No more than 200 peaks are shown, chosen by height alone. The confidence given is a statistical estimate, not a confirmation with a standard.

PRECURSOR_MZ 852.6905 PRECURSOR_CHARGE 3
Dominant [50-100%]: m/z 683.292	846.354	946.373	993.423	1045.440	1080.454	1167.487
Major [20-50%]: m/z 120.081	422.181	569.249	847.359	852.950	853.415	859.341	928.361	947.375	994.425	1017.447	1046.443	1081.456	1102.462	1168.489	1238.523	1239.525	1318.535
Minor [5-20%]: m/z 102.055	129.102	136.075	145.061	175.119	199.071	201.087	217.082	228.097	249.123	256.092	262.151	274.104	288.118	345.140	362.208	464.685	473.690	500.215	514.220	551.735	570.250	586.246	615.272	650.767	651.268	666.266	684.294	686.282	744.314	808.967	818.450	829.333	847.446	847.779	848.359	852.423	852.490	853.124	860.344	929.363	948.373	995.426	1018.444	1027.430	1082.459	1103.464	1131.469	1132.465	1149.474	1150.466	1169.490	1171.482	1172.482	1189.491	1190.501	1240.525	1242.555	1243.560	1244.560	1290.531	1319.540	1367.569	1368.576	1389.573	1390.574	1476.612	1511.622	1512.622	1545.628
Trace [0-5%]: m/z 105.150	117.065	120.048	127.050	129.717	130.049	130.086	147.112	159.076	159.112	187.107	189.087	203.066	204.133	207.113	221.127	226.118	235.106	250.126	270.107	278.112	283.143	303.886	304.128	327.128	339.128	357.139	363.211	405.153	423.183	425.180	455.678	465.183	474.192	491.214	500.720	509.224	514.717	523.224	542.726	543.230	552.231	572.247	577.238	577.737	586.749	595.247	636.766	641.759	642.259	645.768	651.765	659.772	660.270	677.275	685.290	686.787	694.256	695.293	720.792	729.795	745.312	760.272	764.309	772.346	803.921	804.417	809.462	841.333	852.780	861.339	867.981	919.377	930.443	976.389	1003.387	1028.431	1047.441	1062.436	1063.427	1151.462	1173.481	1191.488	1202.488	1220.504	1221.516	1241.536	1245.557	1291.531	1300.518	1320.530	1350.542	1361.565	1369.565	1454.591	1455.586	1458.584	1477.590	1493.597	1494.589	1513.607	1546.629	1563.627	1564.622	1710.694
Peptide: VREDDEDSVGSEASSFYNFC(+57.02)SR, 99%
Mass error: -0.4 ppm
Share of listed intensity explained: 81%
Bond coverage: 17 of 21
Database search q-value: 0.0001
From protein: Serine/threonine/tyrosine-interacting-like protein 2 (STYXL2, Q5VZP5)
Neutral mass: 2555.050 Da
Peaks accounted for:
| m/z | ion |
|---|---|
| 175.119 | y1 |
| 262.151 | y2 |
| 422.181 | y3 |
| 569.249 | y4 |
| 683.292 | y5 |
| 846.354 | y6 |
| 993.423 | y7 |
| 1080.454 | y8 |
| 1167.487 | y9 |
| 1238.523 | y10 |
| 1367.569 | y11 |
| 1454.591 | y12 |
| 1511.622 | y13 |
| 615.272 | b5 |
| 744.314 | b6 |
| 859.341 | b7 |
| 946.373 | b8 |
| 473.690 | b8++ |
| 1045.440 | b9 |
| 523.224 | b9++ |
| 1102.462 | b10 |
| 551.735 | b10++ |
| 1189.491 | b11 |
| 595.247 | b11++ |
| 1318.535 | b12 |
| 659.772 | b12++ |
| 1389.573 | b13 |
| 695.293 | b13++ |
| 1476.612 | b14 |
| 1563.627 | b15 |
| 1710.694 | b16 |
| 405.153 | y3-NH3 |
| 666.266 | y5-NH3 |
| 829.333 | y6-NH3 |
| 976.389 | y7-NH3 |
| 1062.436 | y8-H2O |
| 1063.427 | y8-NH3 |
| 1149.474 | y9-H2O |
| 1150.466 | y9-NH3 |
| 1220.504 | y10-H2O |
| 1350.542 | y11-NH3 |
| 1493.597 | y13-H2O |
| 1494.589 | y13-NH3 |
| 120.081 | b2-NH3++ |
| 841.333 | b7-H2O |
| 928.361 | b8-H2O |
| 464.685 | b8-H2O++ |
| 1027.430 | b9-H2O |
| 514.220 | b9-H2O++ |
| 542.726 | b10-H2O++ |
| 1171.482 | b11-H2O |
| 586.246 | b11-H2O++ |
| 1300.518 | b12-H2O |
| 650.767 | b12-H2O++ |
| 686.282 | b13-H2O++ |
| 1458.584 | b14-H2O |
| 729.795 | b14-H2O++ |
| 1545.628 | b15-H2O |
| 1017.447 | a9 |
| 117.065 | int(GS-CO) |
| 127.050 | int(GS-H2O) |
| 145.061 | int(GS) |
| 159.076 | int(AS) |
| 159.112 | int(SV-CO) |
| 187.107 | int(SV) |
| 189.087 | int(SE-CO) |
| 199.071 | int(SE-H2O) |
| 201.087 | int(EA) |
| 203.066 | int(DS) |
| 207.113 | int(SF-CO) |
| 217.082 | int(SE) |
| 235.106 | int(SF) |
| 256.092 | int(GSE-H2O) |
| 270.107 | int(SEA-H2O) |
| 274.104 | int(GSE) |
| 278.112 | int(YN) |
| 288.118 | int(SEA) |
| 345.140 | int(GSEA) |
| 425.180 | int(FYN) |
| 572.247 | int(FYNF) |
| 102.055 | immonium E |
| 136.075 | immonium Y |
| 423.183 | y3 isotope |
| 465.183 | b8-H2O++ isotope |
| 474.192 | b8++ isotope |
| 514.717 | b9-H2O++ isotope |
| 543.230 | b10-H2O++ isotope |
| 570.250 | y4 isotope |
| 586.749 | b11-H2O++ isotope |
| 651.268 | b12-H2O++ isotope |
| 651.765 | b12-H2O++ 2nd isotope |
| 660.270 | b12++ isotope |
| 684.294 | y5 isotope |
| 686.787 | b13-H2O++ isotope |
| 745.312 | b6 isotope |
| 847.359 | y6 isotope |
| 848.359 | y6 2nd isotope |
| 860.344 | b7 isotope |
| 929.363 | b8-H2O isotope |
| 947.375 | b8 isotope |
| 948.373 | b8 2nd isotope |
| 994.425 | y7 isotope |
| 995.426 | y7 2nd isotope |
| 1018.444 | a9 isotope |
| 1028.431 | b9-H2O isotope |
| 1046.443 | b9 isotope |
| 1047.441 | b9 2nd isotope |
| 1081.456 | y8 isotope |
| 1082.459 | y8 2nd isotope |
| 1103.464 | b10 isotope |
| 1151.462 | y9-NH3 isotope |
| 1168.489 | y9 isotope |
| 1169.490 | y9 2nd isotope |
| 1172.482 | b11-H2O isotope |
| 1173.481 | b11-H2O 2nd isotope |
| 1190.501 | b11 isotope |
| 1221.516 | y10-H2O isotope |
| 1239.525 | y10 isotope |
| 1240.525 | y10 2nd isotope |
| 1241.536 | y10 3rd isotope |
| 1319.540 | b12 isotope |
| 1368.576 | y11 isotope |
| 1390.574 | b13 isotope |
| 1455.586 | y12 isotope |
| 1512.622 | y13 isotope |
| 1546.629 | b15-H2O isotope |
| 1564.622 | b15 isotope |

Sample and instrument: The origin of the sample is Homo sapiens. The sample: material: right atrium biopsy; clinical group: mitral valve regurgitation; fraction: 12. The proteins underwent trypsin digestion. Acquired on Q Exactive with HCD.